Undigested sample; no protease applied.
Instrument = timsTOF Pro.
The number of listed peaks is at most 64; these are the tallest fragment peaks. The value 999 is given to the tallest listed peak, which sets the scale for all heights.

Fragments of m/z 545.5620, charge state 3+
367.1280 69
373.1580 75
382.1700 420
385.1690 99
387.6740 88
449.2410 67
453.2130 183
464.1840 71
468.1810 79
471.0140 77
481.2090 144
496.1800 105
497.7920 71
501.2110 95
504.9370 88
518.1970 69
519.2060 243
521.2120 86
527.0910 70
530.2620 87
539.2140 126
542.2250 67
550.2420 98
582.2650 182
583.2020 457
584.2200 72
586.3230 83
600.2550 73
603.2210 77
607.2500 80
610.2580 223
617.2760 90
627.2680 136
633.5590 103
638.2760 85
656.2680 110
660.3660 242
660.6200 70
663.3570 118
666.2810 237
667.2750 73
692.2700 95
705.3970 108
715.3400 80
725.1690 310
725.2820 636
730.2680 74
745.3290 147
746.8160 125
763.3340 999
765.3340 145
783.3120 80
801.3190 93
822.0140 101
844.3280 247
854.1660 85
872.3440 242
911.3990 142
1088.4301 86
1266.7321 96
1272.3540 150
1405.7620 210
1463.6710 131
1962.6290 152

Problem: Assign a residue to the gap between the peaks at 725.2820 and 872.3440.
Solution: Gap 147.0620: phenylalanine (F), residue mass 147.0684.

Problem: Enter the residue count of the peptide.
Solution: 14 residues in total.

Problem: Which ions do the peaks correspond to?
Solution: [(373.1580, "y6-H2O^2"), (382.1700, "y6^2"), (453.2130, "a5"), (464.1840, "b5-NH3"), (468.1810, "SHNE internal"), (481.2090, "b5"), (501.2110, "y4-H2O"), (519.2060, "y4"), (582.2650, "PFHAE internal"), (610.2580, "b6"), (627.2680, "b11^2"), (666.2810, "y5"), (725.2820, "b7"), (745.3290, "y6-H2O"), (746.8160, "y12^2"), (763.3340, "y6"), (872.3440, "b8")]

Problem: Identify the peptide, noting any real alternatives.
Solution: AASHNEDFPFHAEY (0.99)

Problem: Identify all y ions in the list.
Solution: y4, y5, y6 and y12.

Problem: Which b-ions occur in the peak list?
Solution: b5, b6, b7, b8 and b11.

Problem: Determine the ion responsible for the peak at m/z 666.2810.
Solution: m/z 666.2810 represents y5, namely the last 5 residues (FHAEY), charge 1+.

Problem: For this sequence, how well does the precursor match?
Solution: Calculation gives m/z 545.5672, hence an error of -9.5 ppm.